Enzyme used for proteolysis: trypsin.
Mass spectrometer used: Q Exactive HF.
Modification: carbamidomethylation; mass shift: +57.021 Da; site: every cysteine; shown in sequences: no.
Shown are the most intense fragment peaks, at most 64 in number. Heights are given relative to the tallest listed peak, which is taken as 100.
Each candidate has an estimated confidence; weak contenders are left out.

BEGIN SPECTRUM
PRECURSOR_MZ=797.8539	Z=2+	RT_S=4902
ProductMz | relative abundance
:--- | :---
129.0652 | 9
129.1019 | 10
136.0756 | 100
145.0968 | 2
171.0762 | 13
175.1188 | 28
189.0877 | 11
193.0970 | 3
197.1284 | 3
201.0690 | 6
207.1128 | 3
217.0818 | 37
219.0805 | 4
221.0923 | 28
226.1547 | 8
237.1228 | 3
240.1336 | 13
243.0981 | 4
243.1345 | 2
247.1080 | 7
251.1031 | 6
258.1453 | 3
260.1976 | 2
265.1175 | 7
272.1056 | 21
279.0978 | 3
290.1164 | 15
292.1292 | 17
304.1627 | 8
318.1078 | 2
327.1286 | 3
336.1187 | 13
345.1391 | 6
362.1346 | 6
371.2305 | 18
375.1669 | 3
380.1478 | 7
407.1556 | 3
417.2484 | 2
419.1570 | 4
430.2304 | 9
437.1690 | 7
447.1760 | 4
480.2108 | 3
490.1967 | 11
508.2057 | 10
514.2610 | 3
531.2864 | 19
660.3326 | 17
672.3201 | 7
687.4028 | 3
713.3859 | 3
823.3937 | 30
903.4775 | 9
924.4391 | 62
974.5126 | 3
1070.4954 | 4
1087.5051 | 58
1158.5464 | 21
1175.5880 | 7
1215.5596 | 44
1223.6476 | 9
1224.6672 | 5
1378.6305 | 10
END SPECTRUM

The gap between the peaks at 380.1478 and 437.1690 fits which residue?
The peaks are 57.0212 apart, matching glycine (G) with residue mass 57.0215.

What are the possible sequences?
* TDYGAYTYENLER [almost certain, 99%]

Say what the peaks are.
{"129.0652": "int GA", "136.0756": "imm Y", "175.1188": "y1", "189.0877": "a2", "193.0970": "int YG-CO", "217.0818": "b2", "221.0923": "int YG", "237.1228": "int YT-CO", "243.1345": "int LE", "247.1080": "int YT-H2O", "251.1031": "int DY-CO", "265.1175": "int YT", "279.0978": "int DY", "292.1292": "int YGA", "304.1627": "y2", "336.1187": "int DYG", "362.1346": "b3-H2O", "380.1478": "b3", "407.1556": "int YEN", "417.2484": "y3", "419.1570": "b4-H2O", "437.1690": "b4", "480.2108": "a5", "490.1967": "b5-H2O", "508.2057": "b5", "514.2610": "y4-NH3", "531.2864": "y4", "660.3326": "y5", "823.3937": "y6", "924.4391": "y7", "1070.4954": "y8-NH3", "1087.5051": "y8", "1158.5464": "y9", "1215.5596": "y10", "1378.6305": "y11"}
Likely co-fragmented peptide: MSAMSNATDNAIELK [z=2] - b2 219.0805, y2 260.1976, b3 290.1164, y6 687.4028, y8 903.4775, y9 974.5126, y11 1175.5880